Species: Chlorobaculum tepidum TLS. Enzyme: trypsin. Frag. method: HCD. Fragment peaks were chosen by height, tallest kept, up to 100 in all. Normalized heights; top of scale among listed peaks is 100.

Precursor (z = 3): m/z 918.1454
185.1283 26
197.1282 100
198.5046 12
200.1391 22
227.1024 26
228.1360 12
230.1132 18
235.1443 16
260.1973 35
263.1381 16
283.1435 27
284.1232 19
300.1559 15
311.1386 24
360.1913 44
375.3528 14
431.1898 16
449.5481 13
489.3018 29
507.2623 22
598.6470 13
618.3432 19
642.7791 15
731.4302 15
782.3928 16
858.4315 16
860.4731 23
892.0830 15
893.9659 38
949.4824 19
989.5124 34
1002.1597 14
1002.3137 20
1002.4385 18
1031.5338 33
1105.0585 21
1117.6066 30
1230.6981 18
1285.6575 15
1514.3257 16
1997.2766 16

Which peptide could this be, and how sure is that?
IAPVYFFQGPESWLKEEIETQLK - almost certain, 99%

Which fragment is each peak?
260.1973 -> y2 | 489.3018 -> y4 | 618.3432 -> y5 | 731.4302 -> y6 | 860.4731 -> y7 | 989.5124 -> y8 | 1117.6066 -> y9 | 1230.6981 -> y10 | 893.9659 -> y15++ | 1031.5338 -> y17++ | 1105.0585 -> y18++ | 185.1283 -> b2 | 949.4824 -> b8-NH3 | 284.1232 -> int(GPE) | 360.1913 -> int(PVY) | 507.2623 -> int(PVYF)

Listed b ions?
b2.

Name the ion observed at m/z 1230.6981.
Assignment for m/z 1230.6981: y10, i.e. the last 10 residues (LKEEIETQLK), charge 1+.

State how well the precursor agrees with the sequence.
Calculation gives m/z 918.1459, hence an error of -0.6 ppm.